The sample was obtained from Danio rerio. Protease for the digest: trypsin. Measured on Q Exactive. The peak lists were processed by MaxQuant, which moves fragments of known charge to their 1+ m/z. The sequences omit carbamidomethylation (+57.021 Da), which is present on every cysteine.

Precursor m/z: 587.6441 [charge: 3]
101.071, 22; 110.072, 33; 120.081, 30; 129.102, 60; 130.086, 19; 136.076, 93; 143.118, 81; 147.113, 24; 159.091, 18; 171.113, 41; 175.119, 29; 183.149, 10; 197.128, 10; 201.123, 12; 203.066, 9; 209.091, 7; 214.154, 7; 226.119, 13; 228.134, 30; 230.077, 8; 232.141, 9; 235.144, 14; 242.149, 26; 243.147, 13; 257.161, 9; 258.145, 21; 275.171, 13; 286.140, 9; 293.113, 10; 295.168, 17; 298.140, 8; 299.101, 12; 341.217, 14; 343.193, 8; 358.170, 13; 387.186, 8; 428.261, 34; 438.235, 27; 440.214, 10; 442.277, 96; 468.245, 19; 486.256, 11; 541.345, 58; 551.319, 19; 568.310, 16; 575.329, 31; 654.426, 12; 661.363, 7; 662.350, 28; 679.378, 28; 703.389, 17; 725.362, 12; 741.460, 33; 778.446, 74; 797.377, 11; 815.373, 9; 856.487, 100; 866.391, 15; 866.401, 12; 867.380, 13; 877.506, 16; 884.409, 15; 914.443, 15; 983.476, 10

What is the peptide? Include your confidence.
* NKDPLNDSVVQLYQK - 0.99

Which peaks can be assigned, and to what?
101.071: imm Q
129.102: y1-H2O
130.086: y1-NH3
136.076: imm Y
147.113: y1
226.119: b2-NH3
243.147: b2
257.161: y2-H2O
258.145: y2-NH3
275.171: y2
341.217: VQL internal
358.170: b3
438.235: y3
440.214: DPLN internal
551.319: y4
568.310: b5
662.350: b12^2
679.378: y5
778.446: y6
797.377: b7
866.401: b8-H2O
867.380: b8-NH3
877.506: y7
884.409: b8
983.476: b9

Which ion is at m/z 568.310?
Peak m/z 568.310 -> b5: the first 5 residues (NKDPL), charge 1+.

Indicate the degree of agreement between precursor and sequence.
The error is 0.0 ppm, given a calculated m/z of 587.6441.